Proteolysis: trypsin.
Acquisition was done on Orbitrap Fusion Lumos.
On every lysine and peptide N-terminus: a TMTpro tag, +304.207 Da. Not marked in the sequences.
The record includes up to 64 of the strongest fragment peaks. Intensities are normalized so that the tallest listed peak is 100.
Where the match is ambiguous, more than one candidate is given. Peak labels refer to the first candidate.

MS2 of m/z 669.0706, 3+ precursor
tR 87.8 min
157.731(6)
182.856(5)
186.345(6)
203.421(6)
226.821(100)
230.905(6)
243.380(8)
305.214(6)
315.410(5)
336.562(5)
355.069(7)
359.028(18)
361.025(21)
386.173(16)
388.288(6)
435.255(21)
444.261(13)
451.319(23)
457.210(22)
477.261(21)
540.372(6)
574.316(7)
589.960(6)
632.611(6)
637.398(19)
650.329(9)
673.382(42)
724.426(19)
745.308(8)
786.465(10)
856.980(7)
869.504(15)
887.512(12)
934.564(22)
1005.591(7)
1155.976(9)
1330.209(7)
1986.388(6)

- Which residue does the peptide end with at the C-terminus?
  Lysine, symbol K.

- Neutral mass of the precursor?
  Using (m/z − 1.00728) × 3, the mass is 2004.190 Da.

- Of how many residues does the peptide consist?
  Peptide length = 13 residues.

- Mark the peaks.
  451.32 → y1 +K
637.40 → y2 +W
724.43 → y3 +S
934.56 → y5 +PL
1005.59 → y6 +A
477.26 → b2 +GD
574.32 → b3 +P
673.38 → b4 +V
786.47 → b5 +I
887.51 → b6 +T
869.50 → b6-H2O
305.21 → intact tag

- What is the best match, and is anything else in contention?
  GDPVITIAPLSWK
ID confidence: very strong

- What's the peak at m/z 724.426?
  m/z 724.426 represents y3, namely the last 3 residues (SWK), charge 1+.

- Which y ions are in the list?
  y1, y2, y3, y5 and y6.